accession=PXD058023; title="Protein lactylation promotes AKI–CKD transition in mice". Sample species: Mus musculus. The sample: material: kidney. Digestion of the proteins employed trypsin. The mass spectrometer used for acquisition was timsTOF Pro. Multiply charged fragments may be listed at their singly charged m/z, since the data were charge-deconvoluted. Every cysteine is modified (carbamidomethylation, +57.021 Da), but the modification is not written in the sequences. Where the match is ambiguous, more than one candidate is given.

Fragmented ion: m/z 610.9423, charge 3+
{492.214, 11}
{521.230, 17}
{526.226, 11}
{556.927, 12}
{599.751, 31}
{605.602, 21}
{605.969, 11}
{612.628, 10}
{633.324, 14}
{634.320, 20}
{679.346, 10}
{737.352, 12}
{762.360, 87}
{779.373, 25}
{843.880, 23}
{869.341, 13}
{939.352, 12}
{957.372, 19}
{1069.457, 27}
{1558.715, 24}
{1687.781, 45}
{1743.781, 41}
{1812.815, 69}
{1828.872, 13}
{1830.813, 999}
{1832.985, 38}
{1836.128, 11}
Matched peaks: 526.226 b10-H2O++; 599.751 b11++; 633.324 y4+; 762.360 y5+; 779.373 y12++; 843.880 y13++; 939.352 b9-NH3+; 1069.457 b10+; 1743.781 y14+; 1830.813 precursor+
Peptide matches:
1. SGESNTHQDIEEK(+86.04)DR, low
Observed mass: 1829.805 Da